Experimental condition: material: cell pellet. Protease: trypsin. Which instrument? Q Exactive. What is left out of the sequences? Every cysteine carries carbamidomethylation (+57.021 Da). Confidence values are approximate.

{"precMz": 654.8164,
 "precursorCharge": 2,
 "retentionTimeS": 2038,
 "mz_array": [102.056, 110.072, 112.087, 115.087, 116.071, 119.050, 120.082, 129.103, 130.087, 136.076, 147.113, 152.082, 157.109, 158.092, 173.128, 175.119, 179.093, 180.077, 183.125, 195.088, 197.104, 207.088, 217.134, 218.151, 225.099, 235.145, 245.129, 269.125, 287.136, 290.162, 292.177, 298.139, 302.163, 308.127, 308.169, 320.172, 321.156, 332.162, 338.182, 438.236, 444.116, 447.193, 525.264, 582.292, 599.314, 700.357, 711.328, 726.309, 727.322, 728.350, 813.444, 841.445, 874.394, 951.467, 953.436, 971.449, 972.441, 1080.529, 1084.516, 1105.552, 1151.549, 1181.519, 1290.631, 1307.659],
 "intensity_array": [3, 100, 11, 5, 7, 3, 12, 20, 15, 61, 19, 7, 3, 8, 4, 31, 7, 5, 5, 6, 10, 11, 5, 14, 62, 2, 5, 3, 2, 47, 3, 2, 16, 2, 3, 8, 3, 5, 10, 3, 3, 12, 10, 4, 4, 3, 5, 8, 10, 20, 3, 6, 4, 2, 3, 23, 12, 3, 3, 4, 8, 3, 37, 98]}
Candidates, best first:
* HSLPFSDSGYAK | 99%
Chemical formula: C59H85N15O19
Mass error: +2.8 ppm
Cleavages seen: 8 of 11
Marked peaks: H immonium 110.072, F immonium 120.082, y1-18 129.103, y1-17 130.087, Y immonium 136.076, y1 147.113, a2 197.104, b2-18 207.088, internal PF-28 217.134, y2 218.151, b2 225.099, internal PF 245.129, internal SGY 308.127, b3-18 320.172, internal PFS 332.162, b3 338.182, y4 438.236, y5 525.264, b5 582.292, y7 727.322, y8 874.394, y9-18 953.436, y9 971.449, y10 1084.516